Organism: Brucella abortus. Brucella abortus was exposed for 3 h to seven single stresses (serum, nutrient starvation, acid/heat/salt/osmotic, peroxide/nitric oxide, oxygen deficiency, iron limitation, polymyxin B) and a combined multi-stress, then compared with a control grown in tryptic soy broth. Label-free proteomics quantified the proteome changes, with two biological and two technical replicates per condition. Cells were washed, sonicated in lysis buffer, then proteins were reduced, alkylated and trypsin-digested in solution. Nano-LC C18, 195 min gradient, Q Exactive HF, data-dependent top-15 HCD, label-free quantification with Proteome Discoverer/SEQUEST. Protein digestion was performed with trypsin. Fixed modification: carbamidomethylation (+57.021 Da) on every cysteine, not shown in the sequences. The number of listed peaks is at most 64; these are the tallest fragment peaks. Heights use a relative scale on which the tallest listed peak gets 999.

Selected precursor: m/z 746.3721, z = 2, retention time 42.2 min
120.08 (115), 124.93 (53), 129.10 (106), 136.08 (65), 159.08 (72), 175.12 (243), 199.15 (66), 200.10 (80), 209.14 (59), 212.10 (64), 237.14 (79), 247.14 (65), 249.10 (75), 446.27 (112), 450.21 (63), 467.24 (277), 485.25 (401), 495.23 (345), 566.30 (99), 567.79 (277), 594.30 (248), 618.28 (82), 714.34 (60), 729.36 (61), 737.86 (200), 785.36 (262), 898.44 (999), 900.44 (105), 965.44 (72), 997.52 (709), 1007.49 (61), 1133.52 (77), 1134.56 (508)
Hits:
1. ASAQHVLNADYFR, 99%
Calculated mass: 1490.7266 Da
Intensity explained: 84%
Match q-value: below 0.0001
From protein: Putative pyruvate, phosphate dikinase regulatory protein (BruAb1_2042, Q57AJ1)
Precursor neutral mass: 1490.730 Da
Fragment assignments: 898.44 -> y(7), 997.52 -> y(8), 1134.56 -> y(9), 485.25 -> y(3), 495.23 -> b(5), 567.79 -> y(9)^2, 467.24 -> a(5), 785.36 -> y(6), 594.30 -> b(6), 175.12 -> y(1), 737.86 -> p-NH3^2, 120.08 -> imm F, 566.30 -> a(6), 200.10 -> internal AQ, 237.14 -> internal HV, 159.08 -> b(2), 136.08 -> imm Y, 212.10 -> b(3)-H2O, 1007.49 -> b(10), 209.14 -> internal HV-CO